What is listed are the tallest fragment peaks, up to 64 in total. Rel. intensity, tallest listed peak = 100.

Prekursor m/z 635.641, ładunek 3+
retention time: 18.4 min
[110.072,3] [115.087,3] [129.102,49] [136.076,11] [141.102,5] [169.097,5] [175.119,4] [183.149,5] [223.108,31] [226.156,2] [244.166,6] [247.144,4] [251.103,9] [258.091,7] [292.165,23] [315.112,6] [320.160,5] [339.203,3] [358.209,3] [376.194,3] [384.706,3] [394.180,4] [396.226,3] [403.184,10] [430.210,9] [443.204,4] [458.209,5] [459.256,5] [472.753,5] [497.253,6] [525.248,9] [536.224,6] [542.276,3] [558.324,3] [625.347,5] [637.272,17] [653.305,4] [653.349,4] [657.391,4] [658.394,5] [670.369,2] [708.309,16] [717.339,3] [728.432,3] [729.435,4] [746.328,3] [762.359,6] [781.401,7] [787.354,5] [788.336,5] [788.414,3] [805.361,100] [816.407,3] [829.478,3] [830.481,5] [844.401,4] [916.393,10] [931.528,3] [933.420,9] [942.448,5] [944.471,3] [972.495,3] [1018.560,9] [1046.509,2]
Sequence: (cam)-VYKPC(cam)GPIQPATC(cam)NSR (70%)
Identified fragments:
[110.072,3](?) [115.087,3](?) [129.102,49](a1) [136.076,11](immonium Y) [141.102,5](int. PA-CO) [169.097,5](int. PA) [175.119,4](y1) [183.149,5](?) [223.108,31](?) [226.156,2](int. KP) [244.166,6](?) [247.144,4](?) [251.103,9](?) [258.091,7](int. PC(cam)) [292.165,23](a2) [315.112,6](int. PC(cam)G) [320.160,5](b2) [339.203,3](int. PIQ) [358.209,3](?) [376.194,3](y3) [384.706,3](?) [394.180,4](y7-H2O^2+) [396.226,3](int. GPIQ) [403.184,10](y7^2+) [430.210,9](b7^2+) [443.204,4](int. KPC(cam)G) [458.209,5](y8-H2O^2+) [459.256,5](?) [472.753,5](?) [497.253,6](?) [525.248,9](int. PC(cam)GPI) [536.224,6](y4) [542.276,3](?) [558.324,3](?) [625.347,5](?) [637.272,17](y5) [653.305,4](int. PC(cam)GPIQ) [653.349,4](?) [657.391,4](?) [658.394,5](?) [670.369,2](?) [708.309,16](y6) [717.339,3](?) [728.432,3](?) [729.435,4](?) [746.328,3](?) [762.359,6](b6) [781.401,7](?) [787.354,5](y7-H2O) [788.336,5](y7-NH3) [788.414,3](?) [805.361,100](y7) [816.407,3](?) [829.478,3](?) [830.481,5](?) [844.401,4](?) [916.393,10](y8-NH3) [931.528,3](?) [933.420,9](y8) [942.448,5](?) [944.471,3](?) [972.495,3](b8) [1018.560,9](?) [1046.509,2](y9)

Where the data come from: The origin of the sample is Homo sapiens. The protease here was trypsin. Note that the instrument was Q Exactive HF.